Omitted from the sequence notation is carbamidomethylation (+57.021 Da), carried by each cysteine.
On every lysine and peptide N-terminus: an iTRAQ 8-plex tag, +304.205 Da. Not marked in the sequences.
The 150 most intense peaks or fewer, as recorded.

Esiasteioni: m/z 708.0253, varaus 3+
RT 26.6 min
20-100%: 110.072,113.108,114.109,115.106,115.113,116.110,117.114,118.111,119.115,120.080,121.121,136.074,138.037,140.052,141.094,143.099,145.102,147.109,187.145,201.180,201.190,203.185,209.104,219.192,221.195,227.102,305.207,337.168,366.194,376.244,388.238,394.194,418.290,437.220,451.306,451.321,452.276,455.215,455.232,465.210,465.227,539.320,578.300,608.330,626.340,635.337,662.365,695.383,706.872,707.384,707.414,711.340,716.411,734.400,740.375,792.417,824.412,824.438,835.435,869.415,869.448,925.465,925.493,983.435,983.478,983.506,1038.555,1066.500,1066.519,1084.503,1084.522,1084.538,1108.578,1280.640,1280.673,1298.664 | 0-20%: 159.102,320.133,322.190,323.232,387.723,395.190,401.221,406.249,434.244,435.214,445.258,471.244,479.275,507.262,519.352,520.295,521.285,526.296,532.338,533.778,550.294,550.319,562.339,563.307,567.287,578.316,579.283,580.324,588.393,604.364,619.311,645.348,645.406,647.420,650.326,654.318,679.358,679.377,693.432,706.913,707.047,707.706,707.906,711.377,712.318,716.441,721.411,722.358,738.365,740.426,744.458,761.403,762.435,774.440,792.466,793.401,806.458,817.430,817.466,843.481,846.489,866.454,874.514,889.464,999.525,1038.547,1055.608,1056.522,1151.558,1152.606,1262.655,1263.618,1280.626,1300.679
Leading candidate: FSSNENTLTLGAQHALD (very strong)
Mods: only the fixed ones
Formula: C84[13C]7H144N25[15N]O32
Calculated mass: 2121.0645 Da
Mass error: -4.9 ppm
Backbone bonds with an ion: 12 of 16
Observed mass: 2121.054 Da
Peptide ends: one end was not made by the enzyme
Assignments: b1 (452.276), y7 (711.340), b5 (869.415), b7 (1084.522), reporter (113.108), reporter (118.111), b4 (740.375), imm H (110.072), reporter (117.114), reporter (115.106), reporter (116.110), b7-H2O (1066.519), y4 (455.232), reporter (121.121), b6 (983.478), b2 (539.320), b3-H2O (608.330), reporter (114.109), b9 (1298.664), y4-H2O (437.220), b9-H2O (1280.640), reporter (119.115), reporter (115.113), y10 (1038.555), b3 (626.340), y9 (925.465), y8 (824.438), a7 (1056.522), y6 (654.318)

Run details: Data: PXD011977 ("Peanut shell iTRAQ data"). Sample source (organism): Arachis hypogaea. Conditions of this sample: run type: fraction series; material: shell; extract: high-pH reversed-phase peptide fraction; itraq channels: mixed treatment conditions. Protein cleavage by trypsin. The peptides were measured on TripleTOF 5600.